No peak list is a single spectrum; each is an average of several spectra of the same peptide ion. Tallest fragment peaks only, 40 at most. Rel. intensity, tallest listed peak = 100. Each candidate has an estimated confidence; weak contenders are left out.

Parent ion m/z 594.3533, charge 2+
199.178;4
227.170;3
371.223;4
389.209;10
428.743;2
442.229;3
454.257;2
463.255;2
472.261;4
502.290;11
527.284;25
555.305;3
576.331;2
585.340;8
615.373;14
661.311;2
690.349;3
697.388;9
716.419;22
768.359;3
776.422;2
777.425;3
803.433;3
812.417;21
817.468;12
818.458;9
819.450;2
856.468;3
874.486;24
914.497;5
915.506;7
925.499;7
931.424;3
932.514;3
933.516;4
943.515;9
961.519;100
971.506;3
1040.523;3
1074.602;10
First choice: LLSGTTLIVDR [0.99]
Molecular formula: C52H94N14O17
Calculated mass: 1186.6921 Da
Share of listed intensity explained: 68%
Residues the ladder does not order: V9-R11
Identified fragments: 389.209 (y3), 502.290 (y4), 615.373 (y5), 716.419 (y6), 817.468 (y7), 874.486 (y8), 961.519 (y9), 1074.602 (y10), 227.170 (b2), 371.223 (b4), 856.468 (y8-18), 428.743 (y8-18(2+)), 943.515 (y9-18), 454.257 (b5-18), 555.305 (b6-18), 199.178 (a2), 585.340 (p-18(2+)), 818.458 (y7 iso1), 819.450 (y7 iso2)

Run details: Sample origin: Zea mays. The spectra were recorded with CID fragmentation.